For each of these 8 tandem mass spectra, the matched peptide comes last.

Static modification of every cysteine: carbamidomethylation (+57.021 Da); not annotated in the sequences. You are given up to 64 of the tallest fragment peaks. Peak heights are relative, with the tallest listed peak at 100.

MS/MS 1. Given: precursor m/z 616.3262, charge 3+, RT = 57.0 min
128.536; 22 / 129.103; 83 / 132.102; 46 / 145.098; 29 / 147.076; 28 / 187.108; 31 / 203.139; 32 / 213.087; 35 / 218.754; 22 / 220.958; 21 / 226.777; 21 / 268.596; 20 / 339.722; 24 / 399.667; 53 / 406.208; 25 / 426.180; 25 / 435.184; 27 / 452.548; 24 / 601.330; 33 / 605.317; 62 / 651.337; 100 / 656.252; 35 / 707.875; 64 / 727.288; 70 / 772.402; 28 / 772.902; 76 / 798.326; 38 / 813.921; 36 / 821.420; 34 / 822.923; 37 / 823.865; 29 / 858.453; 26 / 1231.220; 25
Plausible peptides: {"DVPRHPKTASPDLETAL": "90%"}
PTMs: none | Monoisotopic mass: 1845.9585 Da | Error: -0.9 ppm | Cleavages seen: 6 of 16 | Source protein: Vam6/Vps39-like protein (LOC113496082, A0A7E5VRT2) | Taxon: Trichoplusia ni | Order not shown by the fragments: D1-H5, P6-D12
Peak assignments:
128.536; 22 = none / 129.103; 83 = none / 132.102; 46 = y1 / 145.098; 29 = none / 147.076; 28 = none / 187.108; 31 = a2 / 203.139; 32 = y2 / 213.087; 35 = none / 218.754; 22 = none / 220.958; 21 = none / 226.777; 21 = none / 268.596; 20 = none / 339.722; 24 = none / 399.667; 53 = none / 406.208; 25 = none / 426.180; 25 = none / 435.184; 27 = none / 452.548; 24 = none / 601.330; 33 = none / 605.317; 62 = b5 / 651.337; 100 = b12++ / 656.252; 35 = none / 707.875; 64 = b13++ / 727.288; 70 = none / 772.402; 28 = b14++ / 772.902; 76 = none / 798.326; 38 = none / 813.921; 36 = b15-H2O++ / 821.420; 34 = none / 822.923; 37 = b15++ / 823.865; 29 = none / 858.453; 26 = b16++ / 1231.220; 25 = none

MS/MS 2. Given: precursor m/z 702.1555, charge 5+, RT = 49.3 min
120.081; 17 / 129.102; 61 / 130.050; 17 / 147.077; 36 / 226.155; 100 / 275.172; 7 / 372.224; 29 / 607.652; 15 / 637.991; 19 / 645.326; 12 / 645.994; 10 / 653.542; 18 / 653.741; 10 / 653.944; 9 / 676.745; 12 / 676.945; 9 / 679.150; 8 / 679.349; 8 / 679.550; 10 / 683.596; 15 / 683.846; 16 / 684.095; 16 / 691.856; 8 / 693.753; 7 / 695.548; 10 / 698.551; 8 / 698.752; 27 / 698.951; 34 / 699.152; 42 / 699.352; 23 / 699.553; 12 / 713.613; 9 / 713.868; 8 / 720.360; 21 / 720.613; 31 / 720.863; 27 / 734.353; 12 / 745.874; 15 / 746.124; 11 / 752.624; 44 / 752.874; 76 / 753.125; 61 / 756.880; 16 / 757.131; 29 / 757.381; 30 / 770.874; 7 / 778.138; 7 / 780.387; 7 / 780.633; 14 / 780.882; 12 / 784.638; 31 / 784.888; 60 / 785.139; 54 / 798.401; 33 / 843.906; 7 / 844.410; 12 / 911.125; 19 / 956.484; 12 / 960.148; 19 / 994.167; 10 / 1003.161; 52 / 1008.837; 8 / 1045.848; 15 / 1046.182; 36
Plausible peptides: {"DEWRPAERQTPTKPKDNLRPEGEFEQPKQ": "90%"}
PTMs: none | Monoisotopic mass: 3505.7338 Da | Error: +2.1 ppm | Cleavages seen: 11 of 28 | Source protein: Titin isoform X1 (LOC113495447, A0A7E5VNR1) | Taxon: Trichoplusia ni | Order not shown by the fragments: E2-T12, P14-K15, N17-E23
Peak assignments:
120.081; 17 = Imm-F / 129.102; 61 = none / 130.050; 17 = y1-NH3 / 147.077; 36 = y1 / 226.155; 100 = none / 275.172; 7 = y2 / 372.224; 29 = y3 / 607.652; 15 = b15+++ / 637.991; 19 = y16+++ / 645.326; 12 = none / 645.994; 10 = b16+++ / 653.542; 18 = none / 653.741; 10 = none / 653.944; 9 = none / 676.745; 12 = none / 676.945; 9 = none / 679.150; 8 = y28^5 / 679.349; 8 = y28^5 iso1 / 679.550; 10 = y28^5 iso2 / 683.596; 15 = none / 683.846; 16 = none / 684.095; 16 = none / 691.856; 8 = none / 693.753; 7 = none / 695.548; 10 = none / 698.551; 8 = parent-H2O^5 / 698.752; 27 = parent-NH3^5 / 698.951; 34 = parent-NH3^5 iso1 / 699.152; 42 = parent-NH3^5 iso2 / 699.352; 23 = parent-NH3^5 iso3 / 699.553; 12 = none / 713.613; 9 = none / 713.868; 8 = none / 720.360; 21 = none / 720.613; 31 = none / 720.863; 27 = y12-NH3++ / 734.353; 12 = b12++ / 745.874; 15 = none / 746.124; 11 = none / 752.624; 44 = none / 752.874; 76 = none / 753.125; 61 = none / 756.880; 16 = none / 757.131; 29 = none / 757.381; 30 = none / 770.874; 7 = none / 778.138; 7 = none / 780.387; 7 = none / 780.633; 14 = none / 780.882; 12 = none / 784.638; 31 = none / 784.888; 60 = none / 785.139; 54 = none / 798.401; 33 = b13++ / 843.906; 7 = y14++ / 844.410; 12 = y14++ iso1 / 911.125; 19 = b23+++ / 956.484; 12 = y16++ / 960.148; 19 = b24+++ / 994.167; 10 = none / 1003.161; 52 = b25+++ / 1008.837; 8 = none / 1045.848; 15 = b26+++ / 1046.182; 36 = b26+++ iso1

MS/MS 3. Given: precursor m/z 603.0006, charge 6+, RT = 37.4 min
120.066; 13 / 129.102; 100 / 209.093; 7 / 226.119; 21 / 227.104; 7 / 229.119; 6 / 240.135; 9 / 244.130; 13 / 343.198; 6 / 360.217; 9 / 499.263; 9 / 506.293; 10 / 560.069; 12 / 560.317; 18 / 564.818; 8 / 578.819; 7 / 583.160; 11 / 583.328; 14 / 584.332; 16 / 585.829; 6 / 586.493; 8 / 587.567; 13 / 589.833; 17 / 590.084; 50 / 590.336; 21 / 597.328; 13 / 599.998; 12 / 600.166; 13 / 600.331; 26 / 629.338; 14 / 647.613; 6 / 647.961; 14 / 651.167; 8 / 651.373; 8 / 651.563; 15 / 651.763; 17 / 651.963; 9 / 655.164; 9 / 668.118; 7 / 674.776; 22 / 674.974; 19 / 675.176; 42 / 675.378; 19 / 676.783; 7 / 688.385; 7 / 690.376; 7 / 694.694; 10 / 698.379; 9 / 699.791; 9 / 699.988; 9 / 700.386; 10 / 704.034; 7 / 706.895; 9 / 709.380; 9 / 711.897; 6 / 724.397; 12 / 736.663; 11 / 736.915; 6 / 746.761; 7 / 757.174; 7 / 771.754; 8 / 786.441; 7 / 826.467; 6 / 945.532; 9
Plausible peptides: {"DKVEAKTEKVEPRVEKTESKVEKPEIKTEKT": "90%"}
PTMs: none | Monoisotopic mass: 3611.9622 Da | Error: -0.6 ppm | Cleavages seen: 9 of 30 | Source protein: Uncharacterized protein LOC113496134 (LOC113496134, A0A7E5VRY9) | Taxon: Trichoplusia ni | Order not shown by the fragments: D1-K2, E4-V10, P12-E18, S19-K20, V21-K23, P24-E25, I26-K30
Peak assignments:
120.066; 13 = y1 / 129.102; 100 = none / 209.093; 7 = none / 226.119; 21 = b2-H2O / 227.104; 7 = b2-NH3 / 229.119; 6 = none / 240.135; 9 = none / 244.130; 13 = b2 / 343.198; 6 = b3 / 360.217; 9 = y6++ / 499.263; 9 = none / 506.293; 10 = y13+++ / 560.069; 12 = none / 560.317; 18 = none / 564.818; 8 = b10++ / 578.819; 7 = none / 583.160; 11 = none / 583.328; 14 = none / 584.332; 16 = none / 585.829; 6 = none / 586.493; 8 = none / 587.567; 13 = none / 589.833; 17 = none / 590.084; 50 = none / 590.336; 21 = none / 597.328; 13 = none / 599.998; 12 = parent-H2O^6 / 600.166; 13 = parent-NH3^6 / 600.331; 26 = parent-NH3^6 iso1 / 629.338; 14 = b11++ / 647.613; 6 = none / 647.961; 14 = none / 651.167; 8 = none / 651.373; 8 = y11++ / 651.563; 15 = none / 651.763; 17 = none / 651.963; 9 = none / 655.164; 9 = none / 668.118; 7 = none / 674.776; 22 = none / 674.974; 19 = none / 675.176; 42 = none / 675.378; 19 = none / 676.783; 7 = none / 688.385; 7 = none / 690.376; 7 = none / 694.694; 10 = none / 698.379; 9 = none / 699.791; 9 = none / 699.988; 9 = none / 700.386; 10 = none / 704.034; 7 = none / 706.895; 9 = none / 709.380; 9 = none / 711.897; 6 = none / 724.397; 12 = none / 736.663; 11 = none / 736.915; 6 = none / 746.761; 7 = none / 757.174; 7 = none / 771.754; 8 = none / 786.441; 7 = none / 826.467; 6 = none / 945.532; 9 = y8

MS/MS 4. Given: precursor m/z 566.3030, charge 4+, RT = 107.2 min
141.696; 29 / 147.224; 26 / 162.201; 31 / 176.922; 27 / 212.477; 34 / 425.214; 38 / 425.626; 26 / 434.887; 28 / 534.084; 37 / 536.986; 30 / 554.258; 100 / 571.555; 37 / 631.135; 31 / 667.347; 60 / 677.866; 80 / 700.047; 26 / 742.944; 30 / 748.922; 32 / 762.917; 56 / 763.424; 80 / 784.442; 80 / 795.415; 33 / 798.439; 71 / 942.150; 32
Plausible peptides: {"DGRLPGIFGRLGDLGAIESRY": "90%"}
PTMs: none | Monoisotopic mass: 2261.1917 Da | Error: -3.9 ppm | Cleavages seen: 5 of 20 | Source protein: Structural maintenance of chromosomes protein (LOC113499145, A0A7E5W3U5) | Taxon: Trichoplusia ni | Order not shown by the fragments: D1-D13, L14-G15, S19-Y21
Peak assignments:
141.696; 29 = none / 147.224; 26 = none / 162.201; 31 = none / 176.922; 27 = none / 212.477; 34 = none / 425.214; 38 = y3 / 425.626; 26 = none / 434.887; 28 = none / 534.084; 37 = none / 536.986; 30 = none / 554.258; 100 = y4 / 571.555; 37 = none / 631.135; 31 = none / 667.347; 60 = y5 / 677.866; 80 = b13++ / 700.047; 26 = none / 742.944; 30 = none / 748.922; 32 = none / 762.917; 56 = b15++ / 763.424; 80 = b15++ iso1 / 784.442; 80 = none / 795.415; 33 = none / 798.439; 71 = b16++ / 942.150; 32 = none

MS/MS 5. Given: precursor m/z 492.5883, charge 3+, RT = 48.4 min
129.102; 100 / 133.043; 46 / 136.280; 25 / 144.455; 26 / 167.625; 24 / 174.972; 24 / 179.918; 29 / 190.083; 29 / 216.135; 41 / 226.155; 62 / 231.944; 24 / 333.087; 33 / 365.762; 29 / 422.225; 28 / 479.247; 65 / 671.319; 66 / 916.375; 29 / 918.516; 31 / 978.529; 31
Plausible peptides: {"DGCPKIVNLGSSKT": "90%"}
PTMs: only the fixed ones | Monoisotopic mass: 1474.7450 Da | Error: -1.3 ppm | Cleavages seen: 4 of 13 | Source protein: PHD finger-like domain-containing protein 5A (LOC113492055, A0A7E5VA29) | Taxon: Trichoplusia ni | Order not shown by the fragments: D1-C3, P4-I6, V7-L9, S11-T14
Peak assignments:
129.102; 100 = none / 133.043; 46 = Imm-C(cam) / 136.280; 25 = none / 144.455; 26 = none / 167.625; 24 = none / 174.972; 24 = none / 179.918; 29 = none / 190.083; 29 = none / 216.135; 41 = none / 226.155; 62 = none / 231.944; 24 = none / 333.087; 33 = b3 / 365.762; 29 = none / 422.225; 28 = y4 / 479.247; 65 = y5 / 671.319; 66 = b6 / 916.375; 29 = none / 918.516; 31 = none / 978.529; 31 = none

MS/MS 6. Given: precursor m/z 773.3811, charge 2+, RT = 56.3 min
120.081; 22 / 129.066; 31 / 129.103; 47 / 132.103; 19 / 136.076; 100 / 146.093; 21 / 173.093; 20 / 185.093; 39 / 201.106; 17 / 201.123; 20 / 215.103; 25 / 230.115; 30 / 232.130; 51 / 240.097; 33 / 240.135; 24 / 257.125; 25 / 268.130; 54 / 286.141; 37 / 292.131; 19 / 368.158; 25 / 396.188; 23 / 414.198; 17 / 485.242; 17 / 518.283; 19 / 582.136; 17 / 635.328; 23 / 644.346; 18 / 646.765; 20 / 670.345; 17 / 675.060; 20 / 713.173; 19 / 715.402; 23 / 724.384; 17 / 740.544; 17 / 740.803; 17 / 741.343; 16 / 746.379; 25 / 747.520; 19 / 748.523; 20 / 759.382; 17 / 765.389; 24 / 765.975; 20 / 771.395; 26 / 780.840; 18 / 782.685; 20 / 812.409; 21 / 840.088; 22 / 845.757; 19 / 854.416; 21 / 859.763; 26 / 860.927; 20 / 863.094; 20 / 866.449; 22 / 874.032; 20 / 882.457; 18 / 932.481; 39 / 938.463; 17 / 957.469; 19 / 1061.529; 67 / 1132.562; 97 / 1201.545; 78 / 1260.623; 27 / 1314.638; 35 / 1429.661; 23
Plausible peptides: {"[+42.0106]-AATQAESQRSEINV": "99%"}
PTMs: acetylation on the N-terminus | Monoisotopic mass: 1544.7431 Da | Error: +3.0 ppm | Cleavages seen: 7 of 13 | Source protein: Trithorax group protein osa (LOC113499557, A0A7E5W5B5) | Taxon: Trichoplusia ni | Order not shown by the fragments: A1-A2, S7-E11, N13-V14
Peak assignments:
120.081; 22 = none / 129.066; 31 = none / 129.103; 47 = none / 132.103; 19 = none / 136.076; 100 = none / 146.093; 21 = none / 173.093; 20 = none / 185.093; 39 = b2 / 201.106; 17 = none / 201.123; 20 = none / 215.103; 25 = y2-NH3 / 230.115; 30 = none / 232.130; 51 = y2 / 240.097; 33 = none / 240.135; 24 = none / 257.125; 25 = none / 268.130; 54 = b3-H2O / 286.141; 37 = b3 / 292.131; 19 = none / 368.158; 25 = none / 396.188; 23 = b4-H2O / 414.198; 17 = b4 / 485.242; 17 = b5 / 518.283; 19 = none / 582.136; 17 = none / 635.328; 23 = none / 644.346; 18 = none / 646.765; 20 = none / 670.345; 17 = none / 675.060; 20 = none / 713.173; 19 = none / 715.402; 23 = none / 724.384; 17 = none / 740.544; 17 = none / 740.803; 17 = none / 741.343; 16 = none / 746.379; 25 = none / 747.520; 19 = none / 748.523; 20 = none / 759.382; 17 = none / 765.389; 24 = none / 765.975; 20 = none / 771.395; 26 = none / 780.840; 18 = none / 782.685; 20 = none / 812.409; 21 = none / 840.088; 22 = none / 845.757; 19 = none / 854.416; 21 = none / 859.763; 26 = none / 860.927; 20 = none / 863.094; 20 = none / 866.449; 22 = none / 874.032; 20 = none / 882.457; 18 = none / 932.481; 39 = y8 / 938.463; 17 = none / 957.469; 19 = none / 1061.529; 67 = y9 / 1132.562; 97 = y10 / 1201.545; 78 = b11 / 1260.623; 27 = y11 / 1314.638; 35 = b12 / 1429.661; 23 = none

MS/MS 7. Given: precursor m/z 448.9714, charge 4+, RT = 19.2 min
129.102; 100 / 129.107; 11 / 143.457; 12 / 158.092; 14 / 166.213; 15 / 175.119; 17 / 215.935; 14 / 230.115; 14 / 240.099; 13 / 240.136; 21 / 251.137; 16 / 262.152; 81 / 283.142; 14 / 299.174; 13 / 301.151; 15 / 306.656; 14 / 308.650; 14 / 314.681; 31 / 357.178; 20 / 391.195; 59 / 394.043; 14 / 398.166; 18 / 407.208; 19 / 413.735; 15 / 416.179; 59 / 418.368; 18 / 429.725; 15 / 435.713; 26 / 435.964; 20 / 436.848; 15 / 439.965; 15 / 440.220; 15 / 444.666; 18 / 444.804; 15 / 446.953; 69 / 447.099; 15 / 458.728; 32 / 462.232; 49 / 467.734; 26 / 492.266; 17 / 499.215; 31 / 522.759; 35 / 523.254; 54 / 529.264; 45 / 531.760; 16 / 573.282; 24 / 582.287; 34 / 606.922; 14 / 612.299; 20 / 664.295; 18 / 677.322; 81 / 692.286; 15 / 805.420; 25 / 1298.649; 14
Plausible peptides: {"DGKDITTQEKGGTAESR": "99%"}
PTMs: none | Monoisotopic mass: 1791.8599 Da | Error: -1.9 ppm | Cleavages seen: 12 of 16 | Source protein: Ankyrin repeat domain-containing protein 11 isoform X1 (LOC113494010, A0A7E5VHW3) | Taxon: Trichoplusia ni | Order not shown by the fragments: D1-K3, G11-T13
Peak assignments:
129.102; 100 = none / 129.107; 11 = none / 143.457; 12 = none / 158.092; 14 = y1-NH3 / 166.213; 15 = none / 175.119; 17 = y1 / 215.935; 14 = none / 230.115; 14 = int TQ / 240.099; 13 = none / 240.136; 21 = none / 251.137; 16 = none / 262.152; 81 = y2 / 283.142; 14 = b3-H2O / 299.174; 13 = none / 301.151; 15 = b3 / 306.656; 14 = b6-H2O++ / 308.650; 14 = none / 314.681; 31 = none / 357.178; 20 = b7-H2O++ / 391.195; 59 = y3 / 394.043; 14 = none / 398.166; 18 = b4-H2O / 407.208; 19 = none / 413.735; 15 = none / 416.179; 59 = b4 / 418.368; 18 = none / 429.725; 15 = none / 435.713; 26 = none / 435.964; 20 = none / 436.848; 15 = none / 439.965; 15 = none / 440.220; 15 = none / 444.666; 18 = none / 444.804; 15 = none / 446.953; 69 = none / 447.099; 15 = none / 458.728; 32 = y9-H2O++ / 462.232; 49 = y4 / 467.734; 26 = y9++ / 492.266; 17 = none / 499.215; 31 = none / 522.759; 35 = y10-H2O++ / 523.254; 54 = y10-NH3++ / 529.264; 45 = b5 / 531.760; 16 = y10++ / 573.282; 24 = y11-H2O++ / 582.287; 34 = y11++ / 606.922; 14 = none / 612.299; 20 = b6-H2O / 664.295; 18 = none / 677.322; 81 = y7 / 692.286; 15 = none / 805.420; 25 = y8 / 1298.649; 14 = none

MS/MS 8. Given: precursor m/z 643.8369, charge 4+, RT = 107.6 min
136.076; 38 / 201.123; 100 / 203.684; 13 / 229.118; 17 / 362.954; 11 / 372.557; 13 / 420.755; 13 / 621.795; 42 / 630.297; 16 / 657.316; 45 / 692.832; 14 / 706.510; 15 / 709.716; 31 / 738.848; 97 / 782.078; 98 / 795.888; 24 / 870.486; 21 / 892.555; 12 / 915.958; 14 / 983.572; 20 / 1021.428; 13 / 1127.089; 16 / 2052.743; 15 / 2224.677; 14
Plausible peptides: {"DIPRIFQLLYAGEGEARRPGDQA": "90%"}
PTMs: none | Monoisotopic mass: 2571.3194 Da | Error: -0.3 ppm | Cleavages seen: 7 of 22 | Source protein: Rho-associated protein kinase let-502 (LOC113493196, A0A7E5VF05) | Taxon: Trichoplusia ni | Order not shown by the fragments: D1-I2, P3-F6, G12-A23
Peak assignments:
136.076; 38 = Imm-Y / 201.123; 100 = a2 / 203.684; 13 = none / 229.118; 17 = b2 / 362.954; 11 = none / 372.557; 13 = none / 420.755; 13 = none / 621.795; 42 = y12++ / 630.297; 16 = none / 657.316; 45 = y13++ / 692.832; 14 = none / 706.510; 15 = none / 709.716; 31 = none / 738.848; 97 = y14++ / 782.078; 98 = y21+++ / 795.888; 24 = none / 870.486; 21 = b7 / 892.555; 12 = none / 915.958; 14 = y17++ / 983.572; 20 = b8 / 1021.428; 13 = none / 1127.089; 16 = none / 2052.743; 15 = none / 2224.677; 14 = none

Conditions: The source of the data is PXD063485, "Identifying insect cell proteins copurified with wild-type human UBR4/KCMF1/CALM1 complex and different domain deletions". Organism(s): Trichoplusia ni. Protease used: Asp-N. Spectra from Orbitrap Exploris 480, fragmentation method HCD.